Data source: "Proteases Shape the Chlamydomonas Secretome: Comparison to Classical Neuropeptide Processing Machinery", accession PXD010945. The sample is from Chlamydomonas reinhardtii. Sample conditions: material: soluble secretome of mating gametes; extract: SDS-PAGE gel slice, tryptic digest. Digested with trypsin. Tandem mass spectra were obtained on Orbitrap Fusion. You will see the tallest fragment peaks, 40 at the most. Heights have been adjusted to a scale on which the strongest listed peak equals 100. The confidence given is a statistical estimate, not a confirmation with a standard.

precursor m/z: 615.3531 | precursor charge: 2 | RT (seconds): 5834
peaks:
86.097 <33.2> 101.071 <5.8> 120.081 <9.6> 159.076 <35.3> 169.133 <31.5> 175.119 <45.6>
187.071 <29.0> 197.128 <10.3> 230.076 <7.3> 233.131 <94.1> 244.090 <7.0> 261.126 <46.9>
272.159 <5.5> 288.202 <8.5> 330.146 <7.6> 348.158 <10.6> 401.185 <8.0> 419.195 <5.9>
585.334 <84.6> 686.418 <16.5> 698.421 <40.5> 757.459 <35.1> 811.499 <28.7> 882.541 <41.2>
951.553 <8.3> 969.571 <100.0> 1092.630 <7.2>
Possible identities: {"M(+15.99)LSAILPVVDR": "90%"}
Chemical formula: C54H96N14O16S | Calculated mass: 1228.6849 Da | Mass error: +5.4 ppm | Matched intensity: 79% | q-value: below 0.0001 | From protein: glycerophosphodiester phosphodiesterase (CHLRE_03g203600v5, A0A2K3DZ66) | Taxon: Chlamydomonas reinhardtii | Measured neutral mass: 1228.692 Da | Residues whose order the peaks leave open: M1-L2, P7-D10
Assigned peaks: 86.097 (imm(L/I)) | 159.076 (int. SA) | 175.119 (y1) | 197.128 (b2-64) | 233.131 (a2) | 261.126 (b2) | 272.159 (int. LSA) | 330.146 (b3-18) | 348.158 (b3) | 401.185 (b4-18) | 419.195 (b4) | 585.334 (y5) | 698.421 (y6) | 811.499 (y7) | 882.541 (y8) | 951.553 (y9-18) | 969.571 (y9)